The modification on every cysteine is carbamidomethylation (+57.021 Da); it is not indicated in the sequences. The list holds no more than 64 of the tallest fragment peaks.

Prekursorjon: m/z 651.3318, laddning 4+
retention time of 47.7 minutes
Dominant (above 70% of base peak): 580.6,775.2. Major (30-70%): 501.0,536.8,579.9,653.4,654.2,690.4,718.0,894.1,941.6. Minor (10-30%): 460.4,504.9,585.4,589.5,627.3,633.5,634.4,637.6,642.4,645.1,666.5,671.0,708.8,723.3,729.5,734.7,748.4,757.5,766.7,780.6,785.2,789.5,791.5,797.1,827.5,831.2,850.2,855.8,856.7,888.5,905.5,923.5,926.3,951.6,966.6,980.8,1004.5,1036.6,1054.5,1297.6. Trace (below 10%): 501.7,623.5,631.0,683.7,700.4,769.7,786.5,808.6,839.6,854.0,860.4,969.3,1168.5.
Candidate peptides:
- LTGQHETSSINEFSAGVANRGASIR (high, 99%)
Mods: none
Formula: C108H176N36O39
Mass error: +3.3 ppm
Explained intensity: 35%
Protein match: Glutamine synthetase (LOC110087437, A0A6J0UVP6)
Residues: 300-324
Measured neutral mass: 2601.298 Da
Order not shown by the fragments: L1-E6, T7-S9, S14-A15, G16-R25
Annotation: {"501.0": "y_10++", "579.9": "y_12++ +SA", "653.4": "y_13++ +F", "718.0": "y_14++ +E", "775.2": "y_15++ +N", "969.3": "y_19++", "666.5": "b_6", "941.6": "b_9 +TSS", "1054.5": "b_10 +I", "1168.5": "b_11 +N", "1297.6": "b_12 +E", "642.4": "y_6-NH3", "827.5": "y_8-NH3", "923.5": "b_9-H2O", "1036.6": "b_10-H2O", "757.5": "b_14-H2O++"}

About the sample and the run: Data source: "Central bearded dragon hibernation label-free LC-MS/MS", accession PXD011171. Source species: Pogona vitticeps. Proteins were cut into peptides with trypsin. The mass spectrometer was Orbitrap Fusion Lumos. Fragment m/z values are accurate only to about 0.5.